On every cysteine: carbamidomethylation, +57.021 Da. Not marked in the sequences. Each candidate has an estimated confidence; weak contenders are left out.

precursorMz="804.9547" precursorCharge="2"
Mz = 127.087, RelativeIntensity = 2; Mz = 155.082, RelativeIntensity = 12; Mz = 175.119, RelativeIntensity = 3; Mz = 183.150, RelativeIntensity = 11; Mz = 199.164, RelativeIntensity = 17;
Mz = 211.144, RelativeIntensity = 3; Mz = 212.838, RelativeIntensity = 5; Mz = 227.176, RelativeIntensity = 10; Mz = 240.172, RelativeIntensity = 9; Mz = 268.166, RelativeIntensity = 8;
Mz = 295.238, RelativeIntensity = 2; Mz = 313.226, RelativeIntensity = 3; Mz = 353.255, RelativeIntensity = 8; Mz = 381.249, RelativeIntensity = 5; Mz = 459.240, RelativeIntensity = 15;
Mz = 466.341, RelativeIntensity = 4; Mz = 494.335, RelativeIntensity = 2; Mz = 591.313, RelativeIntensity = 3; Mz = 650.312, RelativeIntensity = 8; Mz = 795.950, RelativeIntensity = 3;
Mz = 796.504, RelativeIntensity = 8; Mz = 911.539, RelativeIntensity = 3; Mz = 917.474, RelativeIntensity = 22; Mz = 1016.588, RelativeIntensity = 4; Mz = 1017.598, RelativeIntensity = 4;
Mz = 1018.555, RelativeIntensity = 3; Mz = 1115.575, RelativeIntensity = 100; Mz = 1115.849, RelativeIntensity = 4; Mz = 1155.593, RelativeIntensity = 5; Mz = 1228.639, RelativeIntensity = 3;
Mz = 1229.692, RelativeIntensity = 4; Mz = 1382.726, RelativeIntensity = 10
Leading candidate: LLGPIPTPAVAMLCR - fairly confident
Precursor error: +3.5 ppm
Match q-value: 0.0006
Protein match: Phosphoglucosamine mutase (glmM, Q57BJ0)
Residues: 75-89
Organism: Brucella abortus
Cleavage: one end was not made by the enzyme
Order not shown by the fragments: G3-P4, P6-T7, P8-V10, A11-C14
Matched peaks: 1115.575 [y10], 917.474 [y8], 459.240 [y8++], 155.082 [internal GP], 183.150 [internal PI-CO], 227.176 [b2], 1382.726 [y13], 650.312 [y5], 353.255 [a4], 268.166 [internal LGP], 381.249 [b4], 466.341 [a5], 211.144 [internal PI], 795.950 [parent-H2O++], 175.119 [y1], 1228.639 [y11], 494.335 [b5], 127.087 [internal GP-CO]

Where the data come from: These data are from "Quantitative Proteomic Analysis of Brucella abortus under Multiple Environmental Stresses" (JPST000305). Source species: Brucella abortus. Brucella abortus was exposed for 3 h to seven single stresses (serum, nutrient starvation, acid/heat/salt/osmotic, peroxide/nitric oxide, oxygen deficiency, iron limitation, polymyxin B) and a combined multi-stress, then compared with a control grown in tryptic soy broth. Label-free proteomics quantified the proteome changes, with two biological and two technical replicates per condition. The proteins had been digested by trypsin. Spectra were acquired on Q Exactive.